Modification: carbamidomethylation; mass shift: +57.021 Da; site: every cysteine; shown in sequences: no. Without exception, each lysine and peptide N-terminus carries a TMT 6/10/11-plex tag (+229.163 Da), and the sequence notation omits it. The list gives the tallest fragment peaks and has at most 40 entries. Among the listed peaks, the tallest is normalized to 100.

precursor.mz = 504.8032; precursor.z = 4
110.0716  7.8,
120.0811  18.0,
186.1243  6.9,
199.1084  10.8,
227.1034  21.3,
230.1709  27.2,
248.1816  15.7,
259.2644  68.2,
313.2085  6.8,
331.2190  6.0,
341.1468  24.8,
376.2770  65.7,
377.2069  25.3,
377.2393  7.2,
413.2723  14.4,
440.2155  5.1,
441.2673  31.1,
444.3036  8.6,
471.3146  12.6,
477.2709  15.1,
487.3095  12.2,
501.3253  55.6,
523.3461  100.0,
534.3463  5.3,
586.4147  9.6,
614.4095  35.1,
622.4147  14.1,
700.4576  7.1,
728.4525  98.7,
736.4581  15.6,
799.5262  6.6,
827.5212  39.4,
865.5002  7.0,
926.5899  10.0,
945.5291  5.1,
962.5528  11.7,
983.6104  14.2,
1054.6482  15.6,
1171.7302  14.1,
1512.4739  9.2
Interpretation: TLGINVVGAPENVFK - 99%
Modified residues: only the fixed ones
Calculated mass: 2015.1821 Da
Precursor mass error: +0.8 ppm
Backbone bonds with an ion: 14 of 14
Protein: Iron(3+)-hydroxamate-binding protein FhuD (fhuD, P37580)
Position in protein: 74-88
Organism: Bacillus subtilis
Residues the ladder does not order: none
Fragment ions: 120.0811 = imm F, 199.1084 = internal PE-CO, 227.1034 = internal PE, 230.1709 = tag ion, 331.2190 = b1, 341.1468 = internal PEN, 376.2770 = y1, 440.2155 = internal PENV, 444.3036 = b2, 501.3253 = b3, 523.3461 = y2, 586.4147 = a4, 614.4095 = b4, 622.4147 = y3, 700.4576 = a5, 728.4525 = b5, 736.4581 = y4, 799.5262 = a6, 827.5212 = b6, 865.5002 = y5, 926.5899 = b7, 945.5291 = y6-NH3, 962.5528 = y6, 983.6104 = b8, 1054.6482 = b9

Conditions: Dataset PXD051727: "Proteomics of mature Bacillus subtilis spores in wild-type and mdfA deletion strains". Species: Bacillus subtilis PY79. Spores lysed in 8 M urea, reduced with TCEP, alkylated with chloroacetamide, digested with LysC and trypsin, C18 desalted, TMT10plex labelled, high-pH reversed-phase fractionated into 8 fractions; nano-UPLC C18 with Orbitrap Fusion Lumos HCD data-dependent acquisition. Conditions of this sample: strain: PY79; material: mature spores; extract: high pH reversed-phase peptide fraction; fraction: 6. The protease here was trypsin.